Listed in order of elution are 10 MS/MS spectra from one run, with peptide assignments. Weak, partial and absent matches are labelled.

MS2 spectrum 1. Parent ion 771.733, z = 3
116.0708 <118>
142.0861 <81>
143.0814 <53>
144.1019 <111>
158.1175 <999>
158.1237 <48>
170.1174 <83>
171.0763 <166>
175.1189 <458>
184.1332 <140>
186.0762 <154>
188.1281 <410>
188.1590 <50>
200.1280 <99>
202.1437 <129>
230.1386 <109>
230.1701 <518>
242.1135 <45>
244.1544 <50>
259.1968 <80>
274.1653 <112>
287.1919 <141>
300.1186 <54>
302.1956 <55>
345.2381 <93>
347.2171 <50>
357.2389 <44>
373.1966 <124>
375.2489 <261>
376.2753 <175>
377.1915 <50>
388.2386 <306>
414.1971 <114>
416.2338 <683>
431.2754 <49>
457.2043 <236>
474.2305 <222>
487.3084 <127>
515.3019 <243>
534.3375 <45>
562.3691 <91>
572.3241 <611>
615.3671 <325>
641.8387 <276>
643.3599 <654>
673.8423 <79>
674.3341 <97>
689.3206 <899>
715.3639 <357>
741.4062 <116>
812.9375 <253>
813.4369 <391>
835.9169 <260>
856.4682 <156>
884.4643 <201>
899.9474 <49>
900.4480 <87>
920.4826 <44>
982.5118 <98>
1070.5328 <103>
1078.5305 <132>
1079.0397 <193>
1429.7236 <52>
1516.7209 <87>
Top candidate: [+229.1629]-GEVGAP[+15.9949]GAPGGK[+229.1629]GDSGAP[+15.9949]GER, 0.75
Identified fragments:
- 175.1189: y1
- 474.2305: y4
- 689.3206: y7
- 1429.7236: y13
- 715.3639: y13++
- 835.9169: y16++
- 899.9474: y18++
- 287.1919: b1
- 416.2338: b2
- 515.3019: b3
- 572.3241: b4
- 643.3599: b5
- 813.4369: b7
- 884.4643: b8
- 812.9375: b14++
- 920.4826: b17++
- 457.2043: y4-NH3
- 259.1968: a1
- 388.2386: a2
- 487.3084: a3
- 615.3671: a5
- 856.4682: a8
- 143.0814: int P[+15.9949]G-CO
- 171.0763: int P[+15.9949]G
- 242.1135: int GAP[+15.9949]
- 300.1186: int P[+15.9949]GE
- 741.4062: int PGGK[+229.1629]GD
- 230.1701: tag ion
- 900.4480: y18++ M+1

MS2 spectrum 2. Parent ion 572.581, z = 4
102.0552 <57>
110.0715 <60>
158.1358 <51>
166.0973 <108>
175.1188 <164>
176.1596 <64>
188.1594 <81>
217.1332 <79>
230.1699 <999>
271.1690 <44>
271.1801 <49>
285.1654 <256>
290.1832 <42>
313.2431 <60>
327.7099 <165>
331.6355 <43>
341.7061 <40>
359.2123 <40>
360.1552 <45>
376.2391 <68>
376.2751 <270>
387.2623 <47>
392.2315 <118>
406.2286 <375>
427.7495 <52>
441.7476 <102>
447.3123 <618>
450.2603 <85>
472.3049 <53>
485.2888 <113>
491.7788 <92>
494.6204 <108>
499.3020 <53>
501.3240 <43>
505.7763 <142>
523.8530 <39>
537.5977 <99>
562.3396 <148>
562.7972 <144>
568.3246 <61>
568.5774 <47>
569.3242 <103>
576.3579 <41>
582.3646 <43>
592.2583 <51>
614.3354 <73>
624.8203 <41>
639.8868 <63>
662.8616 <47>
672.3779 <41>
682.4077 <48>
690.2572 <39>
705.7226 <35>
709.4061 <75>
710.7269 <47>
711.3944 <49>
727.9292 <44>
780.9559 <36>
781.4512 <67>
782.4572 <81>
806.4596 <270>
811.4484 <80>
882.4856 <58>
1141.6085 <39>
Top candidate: not identified

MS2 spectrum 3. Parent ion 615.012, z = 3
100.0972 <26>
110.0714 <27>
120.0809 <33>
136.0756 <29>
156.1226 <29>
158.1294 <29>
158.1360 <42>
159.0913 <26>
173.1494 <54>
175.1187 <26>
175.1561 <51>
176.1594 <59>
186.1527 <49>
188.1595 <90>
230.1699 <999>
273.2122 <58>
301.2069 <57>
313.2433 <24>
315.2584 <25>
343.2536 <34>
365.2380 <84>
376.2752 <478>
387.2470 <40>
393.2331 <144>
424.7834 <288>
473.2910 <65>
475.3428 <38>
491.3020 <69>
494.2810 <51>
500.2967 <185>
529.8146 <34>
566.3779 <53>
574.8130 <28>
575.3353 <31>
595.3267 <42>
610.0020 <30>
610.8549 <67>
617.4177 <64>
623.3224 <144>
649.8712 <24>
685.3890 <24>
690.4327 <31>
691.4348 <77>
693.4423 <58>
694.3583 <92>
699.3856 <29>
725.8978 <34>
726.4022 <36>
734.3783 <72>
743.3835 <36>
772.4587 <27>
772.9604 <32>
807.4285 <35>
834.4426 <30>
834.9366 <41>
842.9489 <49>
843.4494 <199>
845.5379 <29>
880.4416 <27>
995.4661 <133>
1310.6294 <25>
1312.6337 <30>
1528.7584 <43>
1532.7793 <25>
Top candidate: [+229.1629]-YTEAWDK[+229.1629]DK[+229.1629], 0.99
Modified residues: a TMT 6/10/11-plex tag on the N-terminus, a TMT 6/10/11-plex tag on K7 and a TMT 6/10/11-plex tag on K9
Elemental formula: C76[13C]12H134N15[15N]3O24
Identified fragments:
- 376.2752: y1
- 491.3020: y2
- 424.7834: y3++
- 575.3353: y5++
- 610.8549: y6++
- 725.8978: y8++
- 393.2331: b1
- 494.2810: b2
- 623.3224: b3
- 694.3583: b4
- 880.4416: b5
- 995.4661: b6
- 734.3783: b8++
- 473.2910: y2-H2O
- 365.2380: a1
- 595.3267: a3
- 136.0756: Y immonium
- 159.0913: W immonium
- 230.1699: tag ion
- 726.4022: y8++ M+1

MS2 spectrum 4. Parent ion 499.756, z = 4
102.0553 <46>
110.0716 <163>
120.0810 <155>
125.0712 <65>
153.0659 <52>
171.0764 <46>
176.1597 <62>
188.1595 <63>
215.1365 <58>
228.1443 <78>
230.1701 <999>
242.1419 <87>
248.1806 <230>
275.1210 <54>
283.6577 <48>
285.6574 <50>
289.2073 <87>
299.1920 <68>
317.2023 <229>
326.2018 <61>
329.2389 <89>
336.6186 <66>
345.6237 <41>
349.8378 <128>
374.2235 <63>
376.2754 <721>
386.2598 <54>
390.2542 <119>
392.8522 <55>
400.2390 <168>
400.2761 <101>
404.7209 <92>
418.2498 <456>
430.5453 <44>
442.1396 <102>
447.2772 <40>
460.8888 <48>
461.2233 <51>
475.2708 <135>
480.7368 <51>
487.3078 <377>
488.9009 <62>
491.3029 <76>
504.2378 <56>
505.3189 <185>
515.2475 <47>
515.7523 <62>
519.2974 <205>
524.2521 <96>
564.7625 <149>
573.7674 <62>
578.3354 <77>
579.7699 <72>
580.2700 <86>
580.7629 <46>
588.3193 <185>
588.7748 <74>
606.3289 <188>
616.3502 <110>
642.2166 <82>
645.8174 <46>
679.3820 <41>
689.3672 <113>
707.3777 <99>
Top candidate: [+229.1629]-STTSTIESFAAQEK[+229.1629] and a potassium ion in place of a proton (+37.956 Da), position not fixed by the fragments, 0.90
Identified fragments:
- 376.2754: y1
- 480.7368: y6++
- 524.2521: y7++
- 588.7748: y8++
- 317.2023: b1
- 418.2498: b2
- 519.2974: b3
- 606.3289: b4
- 707.3777: b5
- 515.2475: y7-H2O++
- 579.7699: y8-H2O++
- 580.2700: y8-NH3++
- 400.2390: b2-H2O
- 588.3193: b4-H2O
- 689.3672: b5-H2O
- 289.2073: a1
- 390.2542: a2
- 491.3029: a3
- 578.3354: a4
- 679.3820: a5
- 102.0553: E immonium
- 120.0810: F immonium
- 230.1701: tag ion

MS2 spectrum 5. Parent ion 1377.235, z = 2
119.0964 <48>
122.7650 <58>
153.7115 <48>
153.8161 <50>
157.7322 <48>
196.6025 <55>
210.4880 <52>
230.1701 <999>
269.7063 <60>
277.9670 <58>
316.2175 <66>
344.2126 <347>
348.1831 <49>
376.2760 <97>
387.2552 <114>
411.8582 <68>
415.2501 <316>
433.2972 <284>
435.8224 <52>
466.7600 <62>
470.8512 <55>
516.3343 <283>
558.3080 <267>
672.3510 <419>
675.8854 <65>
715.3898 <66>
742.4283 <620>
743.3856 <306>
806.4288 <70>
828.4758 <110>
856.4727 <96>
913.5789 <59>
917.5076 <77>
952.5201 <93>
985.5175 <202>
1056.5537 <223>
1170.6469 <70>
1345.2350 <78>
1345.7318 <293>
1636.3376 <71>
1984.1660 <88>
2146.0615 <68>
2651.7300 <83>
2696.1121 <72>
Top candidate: [+229.1629]-NAE[+14.0157]NAIEALK[+229.1629]EYEPEM[+15.9949]GK[+229.1629], 0.80 / [+229.1629]-NAE[+14.0157]NAIEALK[+229.1629]EYEP[+15.9949]EMGK[+229.1629], 0.10
Identified fragments for the leading candidate:
- 376.2760: y1
- 433.2972: y2
- 806.4288: y5
- 344.2126: b1
- 415.2501: b2
- 558.3080: b3
- 672.3510: b4
- 743.3856: b5
- 856.4727: b6
- 985.5175: b7
- 1056.5537: b8
- 828.4758: b11++
- 516.3343: y3-CH4SO
- 742.4283: y5-CH4SO
- 316.2175: a1
- 387.2552: a2
- 715.3898: a5
- 1345.2350: precursor-CH4SO++
- 230.1701: tag ion

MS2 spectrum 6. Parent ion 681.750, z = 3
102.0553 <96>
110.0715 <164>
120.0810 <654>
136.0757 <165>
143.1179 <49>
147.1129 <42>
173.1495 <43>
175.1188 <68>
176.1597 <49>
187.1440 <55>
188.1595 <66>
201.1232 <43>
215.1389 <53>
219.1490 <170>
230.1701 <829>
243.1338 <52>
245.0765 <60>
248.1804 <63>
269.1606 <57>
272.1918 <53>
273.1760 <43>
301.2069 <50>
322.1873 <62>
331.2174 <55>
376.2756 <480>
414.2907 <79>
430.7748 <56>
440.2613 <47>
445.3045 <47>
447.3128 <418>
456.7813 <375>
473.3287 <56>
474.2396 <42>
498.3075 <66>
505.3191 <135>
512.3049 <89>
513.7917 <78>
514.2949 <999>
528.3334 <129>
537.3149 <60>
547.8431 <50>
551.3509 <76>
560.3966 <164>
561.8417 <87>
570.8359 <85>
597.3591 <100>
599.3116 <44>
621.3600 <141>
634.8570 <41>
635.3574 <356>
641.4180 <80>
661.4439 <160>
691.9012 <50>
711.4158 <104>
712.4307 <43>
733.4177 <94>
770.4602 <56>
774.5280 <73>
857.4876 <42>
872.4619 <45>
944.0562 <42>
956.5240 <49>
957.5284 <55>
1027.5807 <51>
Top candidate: [+229.1629]-K[+229.1629]D[-18.0106]IDDLELTLAK[+229.1629], 0.45 / [+229.1629]-K[+229.1629]DID[-18.0106]DLELTLAK[+229.1629], 0.45
Identified fragments for the leading candidate:
- 376.2756: y1
- 447.3128: y2
- 560.3966: y3
- 661.4439: y4
- 774.5280: y5
- 456.7813: b4++
- 1027.5807: b5
- 514.2949: b5++
- 570.8359: b6++
- 635.3574: b7++
- 691.9012: b8++
- 272.1918: y3-NH3++
- 733.4177: b9-H2O++
- 187.1440: int LT-CO
- 215.1389: int LT
- 243.1338: int LE
- 102.0553: E immonium
- 230.1701: tag ion

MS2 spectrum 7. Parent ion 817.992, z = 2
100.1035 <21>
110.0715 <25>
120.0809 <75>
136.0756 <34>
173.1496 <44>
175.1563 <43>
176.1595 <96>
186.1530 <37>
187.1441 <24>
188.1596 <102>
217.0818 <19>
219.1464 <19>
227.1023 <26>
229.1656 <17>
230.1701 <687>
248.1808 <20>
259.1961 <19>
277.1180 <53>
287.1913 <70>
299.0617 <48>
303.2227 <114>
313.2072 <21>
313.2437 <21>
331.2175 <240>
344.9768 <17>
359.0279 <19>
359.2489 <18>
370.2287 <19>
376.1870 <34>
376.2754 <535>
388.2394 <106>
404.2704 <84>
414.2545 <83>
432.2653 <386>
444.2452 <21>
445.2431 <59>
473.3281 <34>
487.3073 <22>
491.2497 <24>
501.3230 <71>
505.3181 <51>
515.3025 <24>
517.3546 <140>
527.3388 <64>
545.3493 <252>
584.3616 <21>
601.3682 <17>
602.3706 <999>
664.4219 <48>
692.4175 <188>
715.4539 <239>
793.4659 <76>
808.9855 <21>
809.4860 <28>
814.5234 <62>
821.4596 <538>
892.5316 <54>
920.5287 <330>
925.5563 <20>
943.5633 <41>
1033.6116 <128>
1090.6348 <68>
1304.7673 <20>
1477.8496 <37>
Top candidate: [+229.1629]-TTIFEVLPEK[+229.1629], 0.99
Modified residues: a TMT 6/10/11-plex tag on the N-terminus and a TMT 6/10/11-plex tag on K10
Elemental formula: C71[13C]8H129N13[15N]2O21
Identified fragments:
- 376.2754: y1
- 505.3181: y2
- 602.3706: y3
- 715.4539: y4
- 814.5234: y5
- 943.5633: y6
- 1090.6348: y7
- 1304.7673: y9
- 331.2175: b1
- 432.2653: b2
- 545.3493: b3
- 692.4175: b4
- 821.4596: b5
- 920.5287: b6
- 1033.6116: b7
- 359.2489: y1-NH3
- 487.3073: y2-H2O
- 584.3616: y3-H2O
- 925.5563: y6-H2O
- 414.2545: b2-H2O
- 527.3388: b3-H2O
- 303.2227: a1
- 404.2704: a2
- 517.3546: a3
- 664.4219: a4
- 793.4659: a5
- 892.5316: a6
- 808.9855: precursor-H2O++
- 809.4860: precursor-NH3++
- 227.1023: int PE
- 277.1180: int FE
- 376.1870: int FEV
- 491.2497: int TIFE
- 120.0809: F immonium
- 230.1701: tag ion

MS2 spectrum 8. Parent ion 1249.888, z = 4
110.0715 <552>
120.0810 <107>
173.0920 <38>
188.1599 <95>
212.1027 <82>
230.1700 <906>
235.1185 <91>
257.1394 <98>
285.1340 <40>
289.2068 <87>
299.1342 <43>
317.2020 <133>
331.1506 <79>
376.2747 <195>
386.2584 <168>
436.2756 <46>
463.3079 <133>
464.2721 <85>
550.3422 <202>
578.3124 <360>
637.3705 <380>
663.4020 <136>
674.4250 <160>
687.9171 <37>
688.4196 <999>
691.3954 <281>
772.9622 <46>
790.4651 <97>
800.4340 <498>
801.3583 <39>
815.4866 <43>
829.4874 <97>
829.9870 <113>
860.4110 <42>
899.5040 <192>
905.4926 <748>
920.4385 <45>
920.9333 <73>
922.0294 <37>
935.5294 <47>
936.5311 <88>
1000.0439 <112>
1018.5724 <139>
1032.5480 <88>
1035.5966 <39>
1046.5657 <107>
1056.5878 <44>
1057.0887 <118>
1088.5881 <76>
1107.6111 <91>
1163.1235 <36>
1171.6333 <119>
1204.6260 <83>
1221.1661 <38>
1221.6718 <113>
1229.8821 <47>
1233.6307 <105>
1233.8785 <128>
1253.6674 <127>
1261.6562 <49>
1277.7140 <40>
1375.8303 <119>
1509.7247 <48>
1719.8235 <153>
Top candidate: [+229.1629]-SFNIVDIK[+229.1629]PANM[+15.9949]EELTEVITAAEFHPNSC[+57.0215]NTFVYSSSK[+229.1629] as its M+3 isotope, 0.95
Modified residues: a TMT 6/10/11-plex tag on the N-terminus, a TMT 6/10/11-plex tag on K8, oxidation on M12, carbamidomethylation on C29 and a TMT 6/10/11-plex tag on K38
Elemental formula: C213[13C]12H349N50[15N]3O70S2
Identified fragments:
- 376.2747: y1
- 463.3079: y2
- 550.3422: y3
- 637.3705: y4
- 800.4340: y5
- 899.5040: y6
- 1046.5657: y7
- 1261.6562: y9
- 1719.8235: y13
- 860.4110: y13++
- 317.2020: b1
- 464.2721: b2
- 578.3124: b3
- 691.3954: b4
- 790.4651: b5
- 905.4926: b6
- 1018.5724: b7
- 1375.8303: b8
- 688.4196: b8++
- 829.4874: b11++
- 1088.5881: b15++
- 920.4385: y14-NH3++
- 289.2068: a1
- 436.2756: a2
- 663.4020: a4
- 173.0920: int TA
- 212.1027: int PN
- 235.1185: int HP
- 257.1394: int FH-CO
- 285.1340: int FH
- 299.1342: int PNS
- 110.0715: H immonium
- 120.0810: F immonium
- 230.1700: tag ion
- 829.9870: b11++ M+1
- 920.9333: y14-NH3++ M+1

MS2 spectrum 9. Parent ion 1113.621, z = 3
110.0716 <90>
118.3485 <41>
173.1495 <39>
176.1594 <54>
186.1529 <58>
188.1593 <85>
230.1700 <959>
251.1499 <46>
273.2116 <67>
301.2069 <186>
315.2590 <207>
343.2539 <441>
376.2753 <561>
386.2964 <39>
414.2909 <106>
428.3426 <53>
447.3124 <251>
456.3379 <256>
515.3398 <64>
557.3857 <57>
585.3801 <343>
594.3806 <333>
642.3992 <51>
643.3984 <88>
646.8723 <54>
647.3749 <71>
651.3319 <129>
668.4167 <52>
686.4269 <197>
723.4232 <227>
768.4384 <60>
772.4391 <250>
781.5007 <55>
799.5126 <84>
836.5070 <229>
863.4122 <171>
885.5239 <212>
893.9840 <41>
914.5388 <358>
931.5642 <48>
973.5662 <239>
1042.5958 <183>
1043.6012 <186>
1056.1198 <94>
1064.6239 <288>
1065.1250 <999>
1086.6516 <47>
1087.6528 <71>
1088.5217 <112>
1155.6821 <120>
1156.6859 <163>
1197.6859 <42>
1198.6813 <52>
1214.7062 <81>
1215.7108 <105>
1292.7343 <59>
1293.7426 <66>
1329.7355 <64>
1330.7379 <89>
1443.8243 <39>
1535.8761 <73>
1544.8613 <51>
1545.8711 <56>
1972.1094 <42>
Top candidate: [+229.1629]-AITQELPSLLGSIGLGK[+229.1629]NPGAPN[+0.9840]C[+57.0215]DK[+229.1629], 0.90
Modified residues: a TMT 6/10/11-plex tag on the N-terminus, a TMT 6/10/11-plex tag on K17, deamidation on N23, carbamidomethylation on C24 and a TMT 6/10/11-plex tag on K26
Elemental formula: C138[13C]12H251N34[15N]3O45S
Identified fragments:
- 376.2753: y1
- 651.3319: y3
- 863.4122: y5
- 1088.5217: y8
- 893.9840: y13++
- 301.2069: b1
- 414.2909: b2
- 515.3398: b3
- 643.3984: b4
- 772.4391: b5
- 885.5239: b6
- 1535.8761: b13-NH3
- 273.2116: a1
- 386.2964: a2
- 230.1700: tag ion

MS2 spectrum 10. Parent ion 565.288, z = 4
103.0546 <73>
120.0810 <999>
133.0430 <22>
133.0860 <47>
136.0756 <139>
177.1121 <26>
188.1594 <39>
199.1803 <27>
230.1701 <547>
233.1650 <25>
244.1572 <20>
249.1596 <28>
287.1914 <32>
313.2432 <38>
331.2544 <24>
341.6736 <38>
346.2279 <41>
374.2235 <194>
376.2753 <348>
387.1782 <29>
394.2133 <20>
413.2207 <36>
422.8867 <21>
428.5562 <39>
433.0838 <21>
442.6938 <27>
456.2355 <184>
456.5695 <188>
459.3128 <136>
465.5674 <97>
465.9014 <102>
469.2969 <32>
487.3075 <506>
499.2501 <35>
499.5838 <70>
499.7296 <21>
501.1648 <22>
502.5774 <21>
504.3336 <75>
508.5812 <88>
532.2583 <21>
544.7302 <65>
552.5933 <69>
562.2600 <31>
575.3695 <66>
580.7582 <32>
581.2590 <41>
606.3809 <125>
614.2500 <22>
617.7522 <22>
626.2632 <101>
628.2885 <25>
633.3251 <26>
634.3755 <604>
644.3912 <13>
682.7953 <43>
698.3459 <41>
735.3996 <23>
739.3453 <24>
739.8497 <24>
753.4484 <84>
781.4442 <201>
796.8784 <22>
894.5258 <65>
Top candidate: [+229.1629]-GSLFFLLYGEEC[+57.0215]AQK[+229.1629] + a calcium ion in place of two protons (+37.947 Da) (site open), 0.90
Identified fragments:
- 376.2753: y1
- 504.3336: y2
- 575.3695: y3
- 735.3996: y4
- 544.7302: y7++
- 626.2632: y8++
- 739.3453: y10++
- 287.1914: b1
- 374.2235: b2
- 487.3075: b3
- 634.3755: b4
- 781.4442: b5
- 894.5258: b6
- 244.1572: y2-NH3++
- 442.6938: y5-H2O++
- 617.7522: y8-NH3++
- 469.2969: b3-H2O
- 346.2279: a2
- 459.3128: a3
- 606.3809: a4
- 753.4484: a5
- 120.0810: F immonium
- 133.0430: C(cam) immonium
- 136.0756: Y immonium
- 230.1701: tag ion
- 739.8497: y10++ M+1

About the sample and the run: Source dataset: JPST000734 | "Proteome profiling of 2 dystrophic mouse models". The sample under study is from Mus musculus. Experimental condition: strain: C57BL/6 background; material: tibialis anterior muscle; health: mixed: healthy and Duchenne muscular dystrophy models; multiplexed genotypes: wild type, mdx, mdx52 (3 mice each); fraction: IEF fraction 57. The digestion used trypsin. Which instrument and fragmentation? Q Exactive and HCD.